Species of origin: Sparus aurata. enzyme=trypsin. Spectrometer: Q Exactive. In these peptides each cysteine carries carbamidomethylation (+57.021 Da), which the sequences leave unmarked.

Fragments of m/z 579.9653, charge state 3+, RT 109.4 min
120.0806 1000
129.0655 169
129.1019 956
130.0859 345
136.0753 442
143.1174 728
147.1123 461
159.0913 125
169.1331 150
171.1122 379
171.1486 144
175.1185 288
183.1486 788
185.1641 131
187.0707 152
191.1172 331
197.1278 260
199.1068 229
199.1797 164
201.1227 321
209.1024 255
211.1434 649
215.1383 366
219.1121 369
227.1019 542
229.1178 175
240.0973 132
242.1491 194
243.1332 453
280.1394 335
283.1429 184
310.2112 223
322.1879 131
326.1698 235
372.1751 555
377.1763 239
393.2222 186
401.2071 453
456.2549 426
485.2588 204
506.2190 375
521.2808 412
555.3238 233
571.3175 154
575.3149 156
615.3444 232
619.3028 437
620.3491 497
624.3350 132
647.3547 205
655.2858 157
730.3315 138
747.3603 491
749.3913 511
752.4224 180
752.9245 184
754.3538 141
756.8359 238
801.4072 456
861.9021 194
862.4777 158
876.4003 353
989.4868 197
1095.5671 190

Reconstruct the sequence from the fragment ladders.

A precursor at m/z 579.9653 with charge 3+ means a neutral mass of 1736.874 Da.

y series | from C-terminus | start H2O + H+ (19.018):
y ion 377.1763: +358.1585 = a stretch of undetermined residues
y ion 506.2190: +129.0427 = E
y ion 619.3028: +113.0838 = L/I
y ion 747.3603: +128.0575 = Q
y ion 876.4003: +129.0400 = E
y ion 989.4868: +113.0865 = L/I
From the end of the y ladder to the whole peptide (MH+): 748.39 = a stretch of undetermined residues

We read the b series from the N-terminus, starting from a proton (1.007):
b2 209.1024: +208.0951 = a gap consistent with A + H
b3 280.1394: +71.0370 = A
b4 393.2222: +113.0828 = L/I
b5 521.2808: +128.0586 = Q
b6 620.3491: +99.0683 = V
b7 749.3913: +129.0422 = E
b8 862.4777: +113.0864 = L/I

So far the sequence reads [208.0951]ALQVELEQLE[358.1585], with masses in place of the unread parts. Read L as L or I.

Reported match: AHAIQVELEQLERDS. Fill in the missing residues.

208.0951 = AH (calculated 208.096)
358.1585 = RDS (calculated 358.160)
Total: 1736.869 Da calculated, 1736.874 Da from the precursor.

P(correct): 0.99
Fragment annotation: 209.1024 [b2] | 280.1394 [b3] | 322.1879 [internal HAI] | 377.1763 [y3] | 393.2222 [b4] | 506.2190 [y4] | 521.2808 [b5] | 619.3028 [y5] | 620.3491 [b6] | 730.3315 [y6-17] | 747.3603 [y6] | 749.3913 [b7] | 862.4777 [b8] | 876.4003 [y7] | 989.4868 [y8]
Likely co-fragmented peptide: IEEIPEVPLVVEDKVEGYKK [z=4] - 147.1123 [y1] | 243.1332 [b2] | 372.1751 [b3] | 485.2588 [b4] | 624.3350 [y5] | 1095.5671 [y9]